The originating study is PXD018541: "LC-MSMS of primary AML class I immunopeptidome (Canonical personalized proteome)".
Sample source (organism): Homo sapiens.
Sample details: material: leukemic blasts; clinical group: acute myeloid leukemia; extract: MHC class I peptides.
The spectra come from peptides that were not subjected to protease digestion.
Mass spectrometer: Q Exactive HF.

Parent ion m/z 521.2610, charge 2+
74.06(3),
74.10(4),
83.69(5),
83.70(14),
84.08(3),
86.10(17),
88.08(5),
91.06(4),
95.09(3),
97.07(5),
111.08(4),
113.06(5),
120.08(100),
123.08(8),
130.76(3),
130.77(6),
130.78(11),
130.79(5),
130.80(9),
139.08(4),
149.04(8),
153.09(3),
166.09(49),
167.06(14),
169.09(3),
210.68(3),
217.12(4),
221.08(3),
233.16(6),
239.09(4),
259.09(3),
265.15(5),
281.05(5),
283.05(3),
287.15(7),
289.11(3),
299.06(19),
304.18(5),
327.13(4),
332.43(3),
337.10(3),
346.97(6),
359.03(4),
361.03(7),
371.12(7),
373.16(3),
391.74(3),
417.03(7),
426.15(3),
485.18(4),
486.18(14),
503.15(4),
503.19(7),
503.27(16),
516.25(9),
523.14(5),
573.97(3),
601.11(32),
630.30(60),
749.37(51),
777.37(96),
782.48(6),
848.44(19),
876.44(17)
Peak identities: y1 +F = 166.09; y2 +V = 265.15; b2 +FR = 304.18; b4 +PD = 516.25; b5 +N = 630.30; b6 +F = 777.37; b7 +V = 876.44; b2-NH3 = 287.15; a6 = 749.37; a7 = 848.44; int(PDN) = 327.13; imm(F) = 120.08
Hits:
1) FRPDNFVF, probability 0.98
Mods: none; Formula: C51H68N12O12; Calculated monoisotopic mass: 1040.5080 Da; Matched intensity: 56%; Cleavages seen: 5 of 7; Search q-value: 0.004; Residues whose order the peaks leave open: F1-R2, P3-D4